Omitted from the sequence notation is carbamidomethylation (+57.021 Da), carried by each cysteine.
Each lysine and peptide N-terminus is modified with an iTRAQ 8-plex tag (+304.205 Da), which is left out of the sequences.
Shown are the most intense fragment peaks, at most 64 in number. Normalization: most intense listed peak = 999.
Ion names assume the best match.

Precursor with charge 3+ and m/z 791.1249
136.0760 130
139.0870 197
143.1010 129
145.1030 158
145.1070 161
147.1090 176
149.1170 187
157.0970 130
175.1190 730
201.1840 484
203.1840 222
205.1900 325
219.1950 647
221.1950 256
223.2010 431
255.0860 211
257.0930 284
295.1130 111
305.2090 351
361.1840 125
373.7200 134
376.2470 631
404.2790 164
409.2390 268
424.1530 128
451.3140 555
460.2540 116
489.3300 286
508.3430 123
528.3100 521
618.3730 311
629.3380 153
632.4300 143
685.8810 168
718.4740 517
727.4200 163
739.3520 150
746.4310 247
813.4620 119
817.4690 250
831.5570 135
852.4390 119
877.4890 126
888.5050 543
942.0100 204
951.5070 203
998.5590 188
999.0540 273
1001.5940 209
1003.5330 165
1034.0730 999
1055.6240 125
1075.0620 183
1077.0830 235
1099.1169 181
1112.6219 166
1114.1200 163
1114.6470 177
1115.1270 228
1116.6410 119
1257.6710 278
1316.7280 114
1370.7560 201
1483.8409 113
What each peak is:
y_1 +R	175.12
y_3 +AD	361.18
y_4 +V	460.25
y_6 +KY	1055.62
y_6²⁺	528.31
y_8 +SD	1257.67
y_8²⁺	629.34
y_9 +L	1370.76
y_9²⁺	685.88
y_10 +I	1483.84
y_12²⁺ +AA	813.46
y_13²⁺ +Q	877.49
y_14²⁺ +E	942.01
y_15²⁺ +L	998.56
b_1 +A	376.25
b_2 +L	489.33
b_3 +E	618.37
b_4 +Q	746.43
b_5 +A	817.47
b_6 +A	888.51
b_7 +I	1001.59
b_10 +LSD	1316.73
b_15²⁺	1099.12
imm. Y	136.08
y_15²⁺ M+1	999.05
First choice: ALEQAAILSDKYVADR
Estimated confidence: 99%
Molecular formula: C91[13C]14H175N27[15N]2O32 | Calculated mass: 2370.3368 Da | Error: +6.8 ppm | Intensity explained: 40% | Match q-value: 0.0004 | Source protein: ATP-dependent clp protease ATP-binding subunit (clpC, A0A6B9XNB8) | Species: Phaeodactylum tricornutum | Neutral mass: 2370.353 Da | Stretches of unproven order: S9-D10, K11-Y12, A14-D15

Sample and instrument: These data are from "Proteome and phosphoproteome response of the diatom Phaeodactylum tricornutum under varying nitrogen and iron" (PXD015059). The specimen is from Phaeodactylum tricornutum. Conditions of this sample: material: cells. Proteins were cut into peptides with trypsin. The experiment used LTQ Orbitrap Velos as its mass spectrometer.